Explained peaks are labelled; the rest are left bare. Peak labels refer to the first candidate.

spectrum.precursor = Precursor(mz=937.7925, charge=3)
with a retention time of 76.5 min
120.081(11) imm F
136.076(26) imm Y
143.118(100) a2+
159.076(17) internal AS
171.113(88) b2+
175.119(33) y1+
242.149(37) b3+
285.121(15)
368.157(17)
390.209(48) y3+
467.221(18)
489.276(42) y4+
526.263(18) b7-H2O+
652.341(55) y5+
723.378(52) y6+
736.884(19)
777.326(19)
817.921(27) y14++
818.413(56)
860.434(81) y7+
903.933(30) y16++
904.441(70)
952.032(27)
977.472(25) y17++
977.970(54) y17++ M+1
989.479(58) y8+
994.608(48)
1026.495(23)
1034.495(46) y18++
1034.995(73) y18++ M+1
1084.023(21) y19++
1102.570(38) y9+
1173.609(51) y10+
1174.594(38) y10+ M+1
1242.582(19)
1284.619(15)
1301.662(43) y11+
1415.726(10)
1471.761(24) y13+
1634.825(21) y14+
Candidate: GIASGGTTVNFGDYGIQALEHAYVTNR [0.99]
PTMs: none; Precursor mass error: -2.4 ppm; Explained intensity: 77%; Bond coverage: 18 of 26; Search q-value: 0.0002; Protein: Large ribosomal subunit protein uL16 (rplP, P9WHD5); Location: 19-45; Organism: Mycobacterium tuberculosis; Neutral mass: 2810.356 Da; Order taken from the database: G1-I2, S4-T8, G12-D13, G15-I16, T25-N26

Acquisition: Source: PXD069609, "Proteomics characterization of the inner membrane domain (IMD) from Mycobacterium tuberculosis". The sample under study is from Mycobacterium tuberculosis TBR27. The sample: material: inner membrane domain fraction; medium: Middlebrook 7H9 with OADC. Digestion enzyme: trypsin. Spectra were acquired on Q Exactive.